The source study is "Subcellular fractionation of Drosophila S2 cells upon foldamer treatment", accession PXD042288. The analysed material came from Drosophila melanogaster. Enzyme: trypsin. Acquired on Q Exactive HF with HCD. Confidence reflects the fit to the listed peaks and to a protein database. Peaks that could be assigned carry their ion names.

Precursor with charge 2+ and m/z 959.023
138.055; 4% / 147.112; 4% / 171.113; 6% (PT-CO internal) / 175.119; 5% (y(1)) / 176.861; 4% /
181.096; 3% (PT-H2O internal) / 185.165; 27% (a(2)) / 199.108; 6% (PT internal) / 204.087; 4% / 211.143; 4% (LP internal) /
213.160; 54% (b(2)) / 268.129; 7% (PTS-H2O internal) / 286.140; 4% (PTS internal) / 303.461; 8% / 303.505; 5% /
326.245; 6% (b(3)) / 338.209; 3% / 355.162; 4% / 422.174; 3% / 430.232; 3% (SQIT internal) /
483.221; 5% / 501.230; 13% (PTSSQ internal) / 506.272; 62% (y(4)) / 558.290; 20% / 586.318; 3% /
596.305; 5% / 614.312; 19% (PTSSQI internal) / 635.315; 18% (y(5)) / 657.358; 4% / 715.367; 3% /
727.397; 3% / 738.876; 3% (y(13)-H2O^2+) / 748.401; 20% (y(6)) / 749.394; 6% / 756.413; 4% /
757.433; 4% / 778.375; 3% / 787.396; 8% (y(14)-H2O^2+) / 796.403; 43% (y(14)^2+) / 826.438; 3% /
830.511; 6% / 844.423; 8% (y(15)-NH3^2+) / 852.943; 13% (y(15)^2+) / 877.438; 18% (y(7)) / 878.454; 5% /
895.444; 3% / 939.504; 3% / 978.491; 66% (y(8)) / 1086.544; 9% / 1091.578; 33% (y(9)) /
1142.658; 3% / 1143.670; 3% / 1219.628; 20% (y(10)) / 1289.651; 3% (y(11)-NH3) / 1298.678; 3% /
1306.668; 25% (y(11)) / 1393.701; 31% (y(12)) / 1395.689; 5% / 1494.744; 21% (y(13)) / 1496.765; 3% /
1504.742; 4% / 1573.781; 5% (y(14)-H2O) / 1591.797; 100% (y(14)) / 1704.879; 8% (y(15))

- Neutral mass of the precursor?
  1916.031 Da, calculated as (m/z − 1.00728) × 2.

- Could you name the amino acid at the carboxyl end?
  Arginine (R)

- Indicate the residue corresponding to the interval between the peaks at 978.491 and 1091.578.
  Here the gap is 113.087, a match for leucine or isoleucine (L/I) with its residue mass of 113.084.

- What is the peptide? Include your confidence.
  LVLPTSSQITELEPSFR
Confidence: very strong